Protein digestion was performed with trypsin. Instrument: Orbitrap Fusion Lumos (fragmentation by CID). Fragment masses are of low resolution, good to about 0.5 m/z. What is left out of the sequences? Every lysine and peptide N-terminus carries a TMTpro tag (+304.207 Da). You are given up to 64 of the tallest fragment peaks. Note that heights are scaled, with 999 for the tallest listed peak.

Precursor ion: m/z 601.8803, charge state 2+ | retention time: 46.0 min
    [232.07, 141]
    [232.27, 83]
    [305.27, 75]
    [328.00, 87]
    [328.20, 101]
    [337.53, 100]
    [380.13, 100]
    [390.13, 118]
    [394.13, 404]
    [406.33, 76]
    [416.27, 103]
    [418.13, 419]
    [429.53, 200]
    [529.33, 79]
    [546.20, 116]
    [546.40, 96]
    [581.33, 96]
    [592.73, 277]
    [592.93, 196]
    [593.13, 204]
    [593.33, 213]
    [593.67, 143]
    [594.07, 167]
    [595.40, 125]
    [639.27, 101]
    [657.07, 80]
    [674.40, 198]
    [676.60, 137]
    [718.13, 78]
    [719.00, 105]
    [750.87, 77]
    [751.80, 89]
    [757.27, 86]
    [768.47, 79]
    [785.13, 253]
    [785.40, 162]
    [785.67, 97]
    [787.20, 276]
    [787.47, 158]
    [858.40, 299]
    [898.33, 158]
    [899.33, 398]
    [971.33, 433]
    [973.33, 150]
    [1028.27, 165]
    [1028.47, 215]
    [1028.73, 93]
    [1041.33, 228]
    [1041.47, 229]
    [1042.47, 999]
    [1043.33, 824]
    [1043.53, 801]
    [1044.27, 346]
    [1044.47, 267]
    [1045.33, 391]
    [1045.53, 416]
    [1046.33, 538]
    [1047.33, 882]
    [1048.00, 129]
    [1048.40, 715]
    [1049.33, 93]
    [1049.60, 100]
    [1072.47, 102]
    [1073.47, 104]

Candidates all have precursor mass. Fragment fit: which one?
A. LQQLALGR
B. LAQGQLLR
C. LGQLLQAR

Which one? A, LQQLALGR. A count of matched b and y ions gives 12 for A, 5 for B and 3 for C.

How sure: 99%
Matched peaks: y2 at 232.07, y4 at 416.27, y7 at 785.13, b1 at 418.13, b2 at 546.20, b3 at 674.40, b4 at 787.20, b5 at 858.40, b6 at 971.33, b7 at 1028.47, y3-NH3 at 328.00, y7-NH3 at 768.47, a1 at 390.13, parent-H2O^2+ at 592.73